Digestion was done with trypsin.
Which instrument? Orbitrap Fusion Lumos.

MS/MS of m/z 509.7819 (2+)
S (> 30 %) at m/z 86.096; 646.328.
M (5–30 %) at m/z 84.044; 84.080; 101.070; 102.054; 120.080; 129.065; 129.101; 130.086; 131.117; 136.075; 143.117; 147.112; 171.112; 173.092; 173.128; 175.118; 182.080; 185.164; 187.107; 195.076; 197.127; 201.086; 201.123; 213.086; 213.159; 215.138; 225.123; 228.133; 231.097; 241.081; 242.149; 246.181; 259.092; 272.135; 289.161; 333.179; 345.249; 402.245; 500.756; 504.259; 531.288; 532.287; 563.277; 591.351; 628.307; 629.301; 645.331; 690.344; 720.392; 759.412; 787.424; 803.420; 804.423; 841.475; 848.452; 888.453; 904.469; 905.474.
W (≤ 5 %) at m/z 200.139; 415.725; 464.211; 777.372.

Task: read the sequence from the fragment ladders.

With m/z 509.7819 and charge 2+, the precursor has a neutral mass of 1017.549 Da.

y ladder from the C-terminus, baseline water + proton = 19.018:
y1 147.112: +128.094 = K
y2 246.181: +99.069 = V
y3 345.249: +99.068 = V
y5 591.351: +246.102 = a gap, perhaps M(+15.99) + V
y6 720.392: +129.041 = E
y7 848.452: +128.060 = Q
y8 905.474: +57.022 = G
Delta mass, final y ion to intact peptide (MH+): 113.08 = L/I

The steps fix LGQE[246.102 Da]VVK, where a mass stands for residues that they leave open. L is written for L/I.

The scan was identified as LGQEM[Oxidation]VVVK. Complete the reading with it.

246.102 = M[Oxidation]V (calculated 246.104)
Calculated mass 1017.553 Da; observed 1017.549 Da.

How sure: 0.99
Annotated peaks:
84.044 → imm E-18
84.080 → imm K-17
86.096 → imm L/I
101.070 → imm Q
102.054 → imm E
129.101 → y1-18
130.086 → y1-17
143.117 → a2
147.112 → y1
171.112 → b2
246.181 → y2
345.249 → y3
415.725 → y7-18^2
591.351 → y5
720.392 → y6
841.475 → y8-64
848.452 → y7
888.453 → y8-17
905.474 → y8